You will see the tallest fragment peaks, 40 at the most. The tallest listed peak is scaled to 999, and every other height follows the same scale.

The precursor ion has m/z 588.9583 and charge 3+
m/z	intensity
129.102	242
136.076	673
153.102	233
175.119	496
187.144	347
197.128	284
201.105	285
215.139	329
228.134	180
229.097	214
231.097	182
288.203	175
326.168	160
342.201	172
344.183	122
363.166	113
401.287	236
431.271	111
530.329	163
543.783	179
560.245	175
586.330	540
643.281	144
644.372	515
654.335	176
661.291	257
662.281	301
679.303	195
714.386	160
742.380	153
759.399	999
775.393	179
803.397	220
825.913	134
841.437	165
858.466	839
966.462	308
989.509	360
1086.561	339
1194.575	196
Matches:
1. QAYTNTPMVDNELLR (confidence 99%)
PTMs: none | Mass error: +1.0 ppm | Explained intensity: 56% | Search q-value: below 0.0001 | Protein: Zinc finger CCCH domain-containing protein 13 (Zc3h13, E9Q784) | Position in protein: 1678-1692 | Measured neutral mass: 1763.853 Da | Stretches of unproven order: Q1-Y3, T4-T6
Explained peaks:
136.08 imm. Y
175.12 y1
288.20 y2
363.17 b3
401.29 y3
530.33 y4
543.78 y9(2+)
560.25 b5-18
644.37 y5
661.29 b6-18
662.28 b6-17
679.30 b6
742.38 y6-17
759.40 y6
841.44 y7-17
858.47 y7
989.51 y8
1086.56 y9
Looks chimeric with: LTELLDLYQEDRGAK, charge 3, m/z 588.64; its peaks: b2 215.14, b3 344.18, y4 431.27, y7 803.40, y8 966.46, y10 1194.58

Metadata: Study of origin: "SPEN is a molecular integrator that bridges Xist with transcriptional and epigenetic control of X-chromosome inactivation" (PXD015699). Sample from Mus musculus. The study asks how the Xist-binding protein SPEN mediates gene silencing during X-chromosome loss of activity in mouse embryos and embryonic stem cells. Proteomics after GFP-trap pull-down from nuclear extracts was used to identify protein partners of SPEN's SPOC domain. The sample: material: nuclear extract; extract: GFP-trap immunoprecipitate. The proteins underwent trypsin digestion. MS instrument: Q Exactive HF-X | fragmentation: HCD.